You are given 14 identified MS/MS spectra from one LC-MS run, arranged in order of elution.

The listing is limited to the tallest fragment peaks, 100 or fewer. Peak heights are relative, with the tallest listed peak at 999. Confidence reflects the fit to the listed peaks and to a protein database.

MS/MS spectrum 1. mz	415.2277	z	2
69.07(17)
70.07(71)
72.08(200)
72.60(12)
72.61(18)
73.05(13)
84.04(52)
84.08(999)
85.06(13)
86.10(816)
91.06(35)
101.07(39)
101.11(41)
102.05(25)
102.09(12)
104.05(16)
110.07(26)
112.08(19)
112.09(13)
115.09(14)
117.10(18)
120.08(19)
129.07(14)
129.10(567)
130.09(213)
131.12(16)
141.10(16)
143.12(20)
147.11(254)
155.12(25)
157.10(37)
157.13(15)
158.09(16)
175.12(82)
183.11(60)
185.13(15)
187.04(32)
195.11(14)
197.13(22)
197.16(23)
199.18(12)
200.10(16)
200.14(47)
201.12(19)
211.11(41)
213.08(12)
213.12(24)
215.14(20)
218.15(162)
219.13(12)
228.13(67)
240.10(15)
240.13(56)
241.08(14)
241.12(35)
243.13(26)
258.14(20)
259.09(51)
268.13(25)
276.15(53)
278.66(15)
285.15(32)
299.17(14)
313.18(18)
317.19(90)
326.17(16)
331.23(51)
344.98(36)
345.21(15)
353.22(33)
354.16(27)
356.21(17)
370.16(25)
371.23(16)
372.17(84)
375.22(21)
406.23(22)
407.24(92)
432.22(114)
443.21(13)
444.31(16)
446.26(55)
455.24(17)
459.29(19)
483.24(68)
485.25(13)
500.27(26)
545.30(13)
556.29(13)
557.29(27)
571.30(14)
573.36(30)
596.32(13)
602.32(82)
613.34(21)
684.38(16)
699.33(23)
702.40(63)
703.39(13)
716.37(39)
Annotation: Imm-L/I = 86.10, y4 = 432.22, y3 = 317.19, y6 = 602.32, y1 = 175.12, b2 = 228.13, a2 = 200.14, b2-NH3 = 211.11, y7 = 716.37, b3 = 285.15, b3-NH3 = 268.13, y1-NH3 = 158.09, y5 = 545.30, Imm-R-NH3 = 112.09
Best candidate: LNGIDAAR (99%)

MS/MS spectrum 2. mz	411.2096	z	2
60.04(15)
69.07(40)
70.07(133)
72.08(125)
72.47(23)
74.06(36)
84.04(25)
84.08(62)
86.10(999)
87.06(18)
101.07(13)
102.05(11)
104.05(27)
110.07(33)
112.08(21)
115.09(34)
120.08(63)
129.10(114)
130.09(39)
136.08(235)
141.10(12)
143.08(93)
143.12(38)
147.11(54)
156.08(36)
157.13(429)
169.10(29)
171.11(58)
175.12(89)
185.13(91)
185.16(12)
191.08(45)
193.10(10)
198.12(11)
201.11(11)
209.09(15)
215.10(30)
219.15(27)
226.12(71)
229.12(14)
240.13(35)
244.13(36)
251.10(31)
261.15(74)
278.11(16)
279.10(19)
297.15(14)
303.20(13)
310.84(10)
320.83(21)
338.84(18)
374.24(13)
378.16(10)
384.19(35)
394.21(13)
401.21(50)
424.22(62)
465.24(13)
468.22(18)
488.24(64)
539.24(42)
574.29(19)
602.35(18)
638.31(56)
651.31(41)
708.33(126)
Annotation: Imm-L/I = 86.10, Imm-Y = 136.08, Imm-P = 70.07, y6 = 708.33, y1 = 175.12, y4 = 488.24, b2 = 171.11, y3 = 401.21, y5 = 651.31, a2 = 143.12, y3-NH3 = 384.19, internal YS = 251.10, Imm-E-H2O = 84.04, Imm-S = 60.04, Imm-E = 102.05
Best candidate: IGYSPER (99%)

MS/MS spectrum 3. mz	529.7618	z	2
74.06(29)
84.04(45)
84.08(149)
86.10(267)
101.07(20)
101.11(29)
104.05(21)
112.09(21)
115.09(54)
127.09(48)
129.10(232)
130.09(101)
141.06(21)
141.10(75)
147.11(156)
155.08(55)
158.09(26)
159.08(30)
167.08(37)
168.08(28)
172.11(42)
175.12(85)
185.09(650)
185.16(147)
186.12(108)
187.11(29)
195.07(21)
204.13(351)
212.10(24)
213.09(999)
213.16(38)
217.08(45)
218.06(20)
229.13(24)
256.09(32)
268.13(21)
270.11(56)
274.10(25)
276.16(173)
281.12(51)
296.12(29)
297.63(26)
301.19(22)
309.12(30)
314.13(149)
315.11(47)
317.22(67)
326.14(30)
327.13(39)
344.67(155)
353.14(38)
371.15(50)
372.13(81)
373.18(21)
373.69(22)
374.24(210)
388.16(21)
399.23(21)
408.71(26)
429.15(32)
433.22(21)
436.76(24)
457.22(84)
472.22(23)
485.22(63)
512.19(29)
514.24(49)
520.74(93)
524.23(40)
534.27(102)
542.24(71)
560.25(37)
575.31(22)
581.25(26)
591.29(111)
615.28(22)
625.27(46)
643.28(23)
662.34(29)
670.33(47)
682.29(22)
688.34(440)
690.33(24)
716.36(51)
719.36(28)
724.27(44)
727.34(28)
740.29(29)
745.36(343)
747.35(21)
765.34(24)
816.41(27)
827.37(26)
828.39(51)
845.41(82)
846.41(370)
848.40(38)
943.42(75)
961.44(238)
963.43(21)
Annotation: Imm-L/I = 86.10, y2 = 276.16, prec-H2O 2+ = 520.74, y1 = 175.12, y10-NH3 2+ = 457.22, Imm-Q-NH3 = 84.04, Imm-T = 74.06, y6 = 662.34, b2-H2O = 168.08, y7 = 719.36, y8 = 816.41, y8 2+ = 408.71, a2 = 158.09, b9-H2O = 765.34, y5 = 575.31, y3-H2O = 373.18, Imm-R-NH3 = 112.09, a1 = 101.07
Best candidate: QGGPGSALDTR (90%)

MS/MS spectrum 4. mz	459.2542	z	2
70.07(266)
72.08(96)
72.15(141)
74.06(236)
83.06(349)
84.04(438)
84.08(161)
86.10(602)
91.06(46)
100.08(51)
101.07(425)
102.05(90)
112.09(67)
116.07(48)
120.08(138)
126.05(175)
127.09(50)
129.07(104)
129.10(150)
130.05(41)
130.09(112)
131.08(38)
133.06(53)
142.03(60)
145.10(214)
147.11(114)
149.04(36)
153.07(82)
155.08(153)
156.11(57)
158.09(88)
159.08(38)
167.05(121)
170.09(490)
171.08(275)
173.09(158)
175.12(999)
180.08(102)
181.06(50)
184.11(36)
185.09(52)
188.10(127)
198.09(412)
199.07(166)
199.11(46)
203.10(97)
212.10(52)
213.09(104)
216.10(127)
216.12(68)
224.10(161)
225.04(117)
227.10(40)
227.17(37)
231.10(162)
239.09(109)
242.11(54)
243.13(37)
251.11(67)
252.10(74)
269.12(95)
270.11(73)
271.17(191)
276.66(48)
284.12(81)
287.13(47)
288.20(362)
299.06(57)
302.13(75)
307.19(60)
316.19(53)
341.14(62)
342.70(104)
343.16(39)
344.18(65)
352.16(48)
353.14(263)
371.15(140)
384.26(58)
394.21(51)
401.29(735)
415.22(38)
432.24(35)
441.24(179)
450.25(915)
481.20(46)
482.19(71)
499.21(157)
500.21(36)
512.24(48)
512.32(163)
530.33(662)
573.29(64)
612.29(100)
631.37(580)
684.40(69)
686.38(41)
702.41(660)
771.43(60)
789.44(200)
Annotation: y1 = 175.12, prec-H2O 2+ = 450.25, y3 = 401.29, y4 = 530.33, y6 = 702.41, Imm-L/I = 86.10, y5 = 631.37, Imm-E-H2O = 84.04, a1 = 101.07, b2-H2O = 198.09, y2 = 288.20, Imm-T = 74.06, internal AT-CO = 145.10, y7 = 789.44, y2-NH3 = 271.17, b2-NH3 = 199.07, y4-H2O = 512.32, internal TE = 231.10, internal AT = 173.09, b5-H2O = 499.21, internal AT-H2O = 155.08, b4-NH3 = 371.15, b2 = 216.10, a2 = 188.10, internal TE-H2O = 213.09, y6-H2O 2+ = 342.70, b6-H2O = 612.29, internal TE-CO = 203.10, b3-H2O = 269.12, Imm-E = 102.05, y1-NH3 = 158.09, internal ATE-H2O = 284.12, internal ATE = 302.13, b3-NH3 = 270.11, y6-H2O = 684.40, Imm-R-NH3 = 112.09, internal TEI = 344.18, y7-H2O = 771.43, y5-H2O 2+ = 307.19, y3-NH3 = 384.26, y5 2+ = 316.19, b3 = 287.13, internal ATEI = 415.22, internal SA = 159.08, internal SA-CO = 131.08, internal II = 227.17, internal EI = 243.13
Best candidate: QSATEIIR (99%)

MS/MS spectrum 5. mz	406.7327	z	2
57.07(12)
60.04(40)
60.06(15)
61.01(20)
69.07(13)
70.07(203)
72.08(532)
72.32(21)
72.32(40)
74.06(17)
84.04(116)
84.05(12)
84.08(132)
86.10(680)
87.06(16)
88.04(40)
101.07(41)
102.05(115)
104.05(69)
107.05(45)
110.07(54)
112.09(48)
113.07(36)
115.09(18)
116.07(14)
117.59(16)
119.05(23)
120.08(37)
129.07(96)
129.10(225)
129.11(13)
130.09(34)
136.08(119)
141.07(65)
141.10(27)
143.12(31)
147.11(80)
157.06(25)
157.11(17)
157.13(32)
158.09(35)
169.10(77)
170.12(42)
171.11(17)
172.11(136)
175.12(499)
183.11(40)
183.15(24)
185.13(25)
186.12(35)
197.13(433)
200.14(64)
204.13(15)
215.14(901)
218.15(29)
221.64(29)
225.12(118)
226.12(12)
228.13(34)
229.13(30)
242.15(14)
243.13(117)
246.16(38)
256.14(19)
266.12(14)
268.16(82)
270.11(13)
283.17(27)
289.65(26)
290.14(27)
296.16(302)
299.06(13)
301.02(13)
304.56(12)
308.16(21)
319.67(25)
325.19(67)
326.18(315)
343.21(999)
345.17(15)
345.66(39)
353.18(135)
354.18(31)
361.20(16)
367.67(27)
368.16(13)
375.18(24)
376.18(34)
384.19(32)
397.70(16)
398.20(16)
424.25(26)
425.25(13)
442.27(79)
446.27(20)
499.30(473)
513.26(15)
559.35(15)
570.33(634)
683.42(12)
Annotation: y3 = 343.21, a2 = 215.14, Imm-L/I = 86.10, y6 = 570.33, Imm-V = 72.08, y1 = 175.12, y5 = 499.30, internal VP = 197.13, y3-NH3 = 326.18, b3-H2O = 296.16, Imm-P = 70.07, b4-H2O = 353.18, b2-H2O = 225.12, b2 = 243.13, Imm-E-H2O = 84.04, a1 = 102.05, internal AG = 129.07, internal VPA = 268.16, y4 = 442.27, internal PA = 169.10, Imm-R-NH3 = 112.09, internal AG-CO = 101.07, y2 = 246.16, y1-NH3 = 158.09, internal AGV = 228.13, internal LA-CO = 157.13, y2-NH3 = 229.13, y4 2+ = 221.64, internal PA-CO = 141.10, internal LA = 185.13, y1-H2O = 157.11, internal LAG = 242.15, Imm-R = 129.11, y4-NH3 = 425.25, y7 = 683.42
Best candidate: ELAGVPAR (99%)

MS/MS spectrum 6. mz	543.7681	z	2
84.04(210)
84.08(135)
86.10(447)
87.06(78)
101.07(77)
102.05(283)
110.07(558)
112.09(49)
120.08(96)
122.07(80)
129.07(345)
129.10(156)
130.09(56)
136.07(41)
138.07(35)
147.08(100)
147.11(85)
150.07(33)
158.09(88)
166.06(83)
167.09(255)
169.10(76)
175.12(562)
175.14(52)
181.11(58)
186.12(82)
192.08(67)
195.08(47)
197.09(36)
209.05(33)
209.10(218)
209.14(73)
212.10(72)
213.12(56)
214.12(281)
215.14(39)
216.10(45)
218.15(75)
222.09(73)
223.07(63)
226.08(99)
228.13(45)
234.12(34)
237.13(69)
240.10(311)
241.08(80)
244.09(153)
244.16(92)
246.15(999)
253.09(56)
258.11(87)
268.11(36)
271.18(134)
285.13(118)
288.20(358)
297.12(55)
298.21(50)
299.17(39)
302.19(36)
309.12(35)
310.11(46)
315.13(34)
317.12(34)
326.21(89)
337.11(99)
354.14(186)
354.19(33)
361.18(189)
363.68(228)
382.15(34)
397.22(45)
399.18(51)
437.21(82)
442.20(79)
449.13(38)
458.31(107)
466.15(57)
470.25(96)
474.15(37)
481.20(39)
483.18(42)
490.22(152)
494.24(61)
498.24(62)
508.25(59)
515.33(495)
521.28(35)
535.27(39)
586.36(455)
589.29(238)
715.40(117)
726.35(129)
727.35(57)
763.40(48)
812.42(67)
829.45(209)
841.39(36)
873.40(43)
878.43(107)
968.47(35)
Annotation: y2 = 246.15, y1 = 175.12, Imm-H = 110.07, Imm-L/I = 86.10, Imm-E = 102.05, b2 = 209.10, Imm-E-H2O = 84.04, y7 = 878.43, Imm-F = 120.08, y1-NH3 = 158.09, b4 = 437.21, Imm-Q = 101.07, y8 2+ = 508.25, a2 = 181.11, Imm-R-NH3 = 112.09, y6 = 763.40, b7 = 841.39, y4 = 521.28
Best candidate: AHDIEQFAR (99%)

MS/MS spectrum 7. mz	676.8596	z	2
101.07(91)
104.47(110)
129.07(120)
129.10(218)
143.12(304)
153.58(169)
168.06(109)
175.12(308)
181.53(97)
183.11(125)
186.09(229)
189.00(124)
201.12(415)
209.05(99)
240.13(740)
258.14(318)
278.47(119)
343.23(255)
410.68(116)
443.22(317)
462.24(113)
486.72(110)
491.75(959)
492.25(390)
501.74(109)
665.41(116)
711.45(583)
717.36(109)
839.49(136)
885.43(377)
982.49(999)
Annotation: y9 = 982.49, y9 2+ = 491.75, b3-H2O = 240.13, b2 = 201.12, y8 = 885.43, b3 = 258.14, y8 2+ = 443.22, y1 = 175.12, internal QG = 186.09, b2-H2O = 183.11, y6 = 717.36, Imm-Q = 101.07
Best candidate: VTGIPPAEEQGVR (99%)

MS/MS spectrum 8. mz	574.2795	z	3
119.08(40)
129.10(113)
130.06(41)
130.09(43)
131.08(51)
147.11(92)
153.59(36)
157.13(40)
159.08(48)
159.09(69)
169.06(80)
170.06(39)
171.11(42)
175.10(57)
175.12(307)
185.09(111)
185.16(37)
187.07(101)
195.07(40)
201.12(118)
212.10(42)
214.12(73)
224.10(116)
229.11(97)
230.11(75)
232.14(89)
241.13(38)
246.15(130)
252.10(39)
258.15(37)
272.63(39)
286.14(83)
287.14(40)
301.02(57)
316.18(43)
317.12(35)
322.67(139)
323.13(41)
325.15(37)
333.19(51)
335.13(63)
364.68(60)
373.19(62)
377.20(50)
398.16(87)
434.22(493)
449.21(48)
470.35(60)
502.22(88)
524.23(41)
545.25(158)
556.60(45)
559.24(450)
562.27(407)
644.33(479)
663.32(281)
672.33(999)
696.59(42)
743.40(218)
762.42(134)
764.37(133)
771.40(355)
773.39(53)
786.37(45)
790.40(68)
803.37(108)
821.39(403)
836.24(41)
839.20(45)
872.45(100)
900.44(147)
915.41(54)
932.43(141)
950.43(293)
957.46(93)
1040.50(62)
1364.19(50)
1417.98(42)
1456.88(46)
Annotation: b6 = 672.33, y4 = 434.22, a6 = 644.33, b5 = 559.24, y5 = 562.27, y8 = 821.39, b7 = 771.40, y1 = 175.12, y9 = 950.43, y6 = 663.32, a7 = 743.40, y5-NH3 = 545.25, b8 = 900.44, y9-H2O = 932.43, y7 = 764.37, y2 = 246.15, internal VE-CO = 201.12, y8-H2O = 803.37, internal EG = 187.07, a8 = 872.45, internal VE = 229.11, b9 = 957.46, b4 = 502.22, internal VEG = 286.14, internal EG-H2O = 169.06, internal TQ = 230.11, b10-H2O = 1040.50, internal GT-CO = 131.08, y3 = 377.20, internal GT = 159.08, internal TQ-H2O = 212.10, internal GI = 171.11, internal TQG = 287.14, b2-NH3 = 241.13, b2 = 258.15, internal QGM = 317.12
Best candidate: TRDEGIVEGTTQGMAR (99%)

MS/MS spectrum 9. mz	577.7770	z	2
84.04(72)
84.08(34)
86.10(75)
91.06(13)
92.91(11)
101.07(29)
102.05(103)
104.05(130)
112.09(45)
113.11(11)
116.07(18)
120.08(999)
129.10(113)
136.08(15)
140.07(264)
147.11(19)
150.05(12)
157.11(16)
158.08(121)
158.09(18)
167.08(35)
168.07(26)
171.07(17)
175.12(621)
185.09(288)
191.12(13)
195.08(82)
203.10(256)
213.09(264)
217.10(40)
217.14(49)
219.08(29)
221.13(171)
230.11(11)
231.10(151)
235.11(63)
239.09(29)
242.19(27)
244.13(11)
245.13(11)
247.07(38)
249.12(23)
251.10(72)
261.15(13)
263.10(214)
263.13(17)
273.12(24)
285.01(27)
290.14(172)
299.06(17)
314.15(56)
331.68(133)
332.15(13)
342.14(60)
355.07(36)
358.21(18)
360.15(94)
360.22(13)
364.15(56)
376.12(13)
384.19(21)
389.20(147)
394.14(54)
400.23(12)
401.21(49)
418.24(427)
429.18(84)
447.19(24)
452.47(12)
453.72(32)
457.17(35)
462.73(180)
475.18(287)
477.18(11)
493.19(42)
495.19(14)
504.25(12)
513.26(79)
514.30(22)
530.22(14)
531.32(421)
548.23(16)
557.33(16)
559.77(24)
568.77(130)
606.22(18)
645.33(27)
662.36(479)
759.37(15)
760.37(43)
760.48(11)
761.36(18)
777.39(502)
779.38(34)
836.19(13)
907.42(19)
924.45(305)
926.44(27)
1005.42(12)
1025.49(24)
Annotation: Imm-F = 120.08, y1 = 175.12, y6 = 777.39, y5 = 662.36, y3 = 418.24, y4 = 531.32, y7 = 924.45, b4-H2O = 475.18, b2-H2O = 213.09, a2 = 203.10, internal FD = 263.10, y7 2+ = 462.73, y2 = 290.14, internal TF-CO = 221.13, b2 = 231.10, y6 2+ = 389.20, y5 2+ = 331.68, Imm-M = 104.05, prec-H2O 2+ = 568.77, a1 = 102.05, b3-H2O = 360.15, y8 2+ = 513.26, Imm-L/I = 86.10, Imm-E-H2O = 84.04, internal FD-CO = 235.11, internal TFD = 364.15, internal FDM = 394.14, internal MI-CO = 217.14, y3-NH3 = 401.21, Imm-R-NH3 = 112.09, y6-NH3 = 760.37, b4 = 493.19, internal DM = 247.07, Imm-K-NH3 = 84.08, y7-H2O 2+ = 453.72, internal DM-CO = 219.08, y5-NH3 = 645.33, internal IK = 242.19, y2-NH3 = 273.12, internal TF = 249.12, y4-NH3 = 514.30, y7-NH3 = 907.42, y1-NH3 = 158.09, b5-H2O = 606.22, y1-H2O = 157.11, y6-H2O = 759.37, internal TFDM = 495.19, y3-H2O = 400.23, y8-H2O 2+ = 504.25, internal MI = 245.13, internal KD = 244.13
Best candidate: ETFDMIKDR (99%)

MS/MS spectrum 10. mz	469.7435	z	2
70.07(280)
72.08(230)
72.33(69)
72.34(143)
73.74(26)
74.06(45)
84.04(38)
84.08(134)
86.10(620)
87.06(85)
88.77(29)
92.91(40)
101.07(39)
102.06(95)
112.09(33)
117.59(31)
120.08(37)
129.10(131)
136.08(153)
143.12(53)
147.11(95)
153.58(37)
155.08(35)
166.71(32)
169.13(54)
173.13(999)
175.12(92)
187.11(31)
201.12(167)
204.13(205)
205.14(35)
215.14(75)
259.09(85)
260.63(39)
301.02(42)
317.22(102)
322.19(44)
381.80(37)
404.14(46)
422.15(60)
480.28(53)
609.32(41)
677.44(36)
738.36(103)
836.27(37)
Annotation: a2 = 173.13, Imm-L/I = 86.10, y2 = 204.13, b2 = 201.12, Imm-Y = 136.08, Imm-K-NH3 = 84.08, y1-H2O = 129.10, y6 = 738.36, y3 = 317.22, y1 = 147.11, Imm-E = 102.06, internal EE = 259.09, internal EEY = 422.15, y4 = 480.28, internal EEY-H2O = 404.14, y5 = 609.32, Imm-E-H2O = 84.04, y2-NH3 = 187.11
Best candidate: SLEEYLGK (99%)

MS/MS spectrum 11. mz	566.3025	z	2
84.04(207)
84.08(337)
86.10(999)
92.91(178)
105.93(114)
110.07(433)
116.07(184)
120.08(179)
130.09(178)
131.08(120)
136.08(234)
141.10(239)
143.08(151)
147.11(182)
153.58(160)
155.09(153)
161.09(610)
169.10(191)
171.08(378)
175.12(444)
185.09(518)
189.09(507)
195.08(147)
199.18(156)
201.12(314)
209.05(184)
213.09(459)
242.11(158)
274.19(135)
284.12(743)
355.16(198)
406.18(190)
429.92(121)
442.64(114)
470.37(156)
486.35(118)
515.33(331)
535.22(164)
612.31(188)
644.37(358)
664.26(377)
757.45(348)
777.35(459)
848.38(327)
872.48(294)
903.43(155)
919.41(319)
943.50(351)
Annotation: Imm-L/I = 86.10, a2 = 161.09, b2 = 189.09, y1 = 175.12, b2-H2O = 171.08, y5 = 644.37, y6 = 757.45, y4 = 515.33, y7 = 872.48, Imm-E-H2O = 84.04, b3-H2O = 242.11, y2 = 274.19
Best candidate: TSADLEQLVR (99%)

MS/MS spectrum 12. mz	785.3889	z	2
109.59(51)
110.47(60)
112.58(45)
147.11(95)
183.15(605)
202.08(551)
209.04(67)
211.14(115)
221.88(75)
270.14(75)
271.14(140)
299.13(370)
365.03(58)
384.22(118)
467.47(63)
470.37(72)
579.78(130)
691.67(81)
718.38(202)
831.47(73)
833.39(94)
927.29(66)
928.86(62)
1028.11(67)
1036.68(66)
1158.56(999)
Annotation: y10 = 1158.56, internal PI-CO = 183.15, b2 = 202.08, b3 = 299.13, a3 = 271.14, y10 2+ = 579.78, internal PI = 211.14, y7 = 833.39
Best candidate: SNPIPLDDLTAEER (90%)

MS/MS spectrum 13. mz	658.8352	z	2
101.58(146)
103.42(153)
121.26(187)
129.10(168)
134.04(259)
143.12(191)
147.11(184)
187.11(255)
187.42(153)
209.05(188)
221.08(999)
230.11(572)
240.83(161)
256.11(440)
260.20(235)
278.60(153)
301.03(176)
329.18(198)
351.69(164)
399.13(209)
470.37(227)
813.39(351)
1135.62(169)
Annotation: y2 = 221.08, b2 = 230.11, b8 = 813.39, y1 = 134.04, internal VS = 187.11, b3 = 329.18
Best candidate: TQVLDAGQLAVSD (90%)

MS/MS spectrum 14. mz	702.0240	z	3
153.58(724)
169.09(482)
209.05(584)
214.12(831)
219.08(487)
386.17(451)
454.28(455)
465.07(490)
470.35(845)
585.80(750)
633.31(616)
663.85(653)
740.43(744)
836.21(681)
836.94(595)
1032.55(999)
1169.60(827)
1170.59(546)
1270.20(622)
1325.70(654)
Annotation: y8 = 1032.55, b2 = 214.12, y9 = 1169.60, y6 = 740.43, y11 = 1325.70, y14 2+ = 836.94
Best candidate: VNSMFSLGVHYEHLLTTR (90%)

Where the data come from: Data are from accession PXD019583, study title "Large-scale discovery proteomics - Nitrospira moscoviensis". The sample derives from Nitrospira moscoviensis. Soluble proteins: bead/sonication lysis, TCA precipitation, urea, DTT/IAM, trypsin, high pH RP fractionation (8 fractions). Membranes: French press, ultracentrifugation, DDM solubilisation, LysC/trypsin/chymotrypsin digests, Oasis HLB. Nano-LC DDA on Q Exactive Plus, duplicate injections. Conditions of this sample: run type: fraction series; strain: M-1; genome: NZ_CP011801.1; material: cells; medium: NOB mineral salts medium with nitrite; setting: membrane bioreactor, steady state; extract: soluble protein fraction, high pH reversed-phase fractionated; fraction: high pH fraction 2. The enzyme used for digestion was trypsin.